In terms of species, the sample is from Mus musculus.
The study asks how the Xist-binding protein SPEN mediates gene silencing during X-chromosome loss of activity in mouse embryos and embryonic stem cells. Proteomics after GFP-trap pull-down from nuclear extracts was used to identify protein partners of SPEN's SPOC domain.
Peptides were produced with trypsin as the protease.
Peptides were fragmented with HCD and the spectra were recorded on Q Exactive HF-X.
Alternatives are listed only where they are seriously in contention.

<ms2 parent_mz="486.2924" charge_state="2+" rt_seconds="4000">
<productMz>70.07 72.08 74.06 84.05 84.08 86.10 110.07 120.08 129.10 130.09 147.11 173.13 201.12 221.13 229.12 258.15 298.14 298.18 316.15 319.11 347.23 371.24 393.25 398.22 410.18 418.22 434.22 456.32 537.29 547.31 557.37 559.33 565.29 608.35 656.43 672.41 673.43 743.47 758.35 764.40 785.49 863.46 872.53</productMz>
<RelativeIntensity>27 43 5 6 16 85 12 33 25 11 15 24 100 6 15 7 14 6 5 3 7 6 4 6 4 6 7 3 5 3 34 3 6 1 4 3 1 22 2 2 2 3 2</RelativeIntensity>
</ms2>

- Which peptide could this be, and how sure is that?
  * DLSVPLSIK 0.99

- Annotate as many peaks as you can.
  y1	147.11
y3	347.23
y5	557.37
y6	656.43
y7	743.47
b2	229.12
b3	316.15
y1-18	129.10
y1-17	130.09
b3-18	298.14
a2	201.12
internal PLS	298.18
Imm-P	70.07
Imm-V	72.08
Imm-K-17	84.08
Imm-L/I	86.10

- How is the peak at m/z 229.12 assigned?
  m/z 229.12 represents b2, namely the first 2 residues (DL), charge 1+.

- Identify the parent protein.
  Ubiquitin carboxyl-terminal hydrolase BAP1 (Bap1, Q99PU7), residues 457 to 465.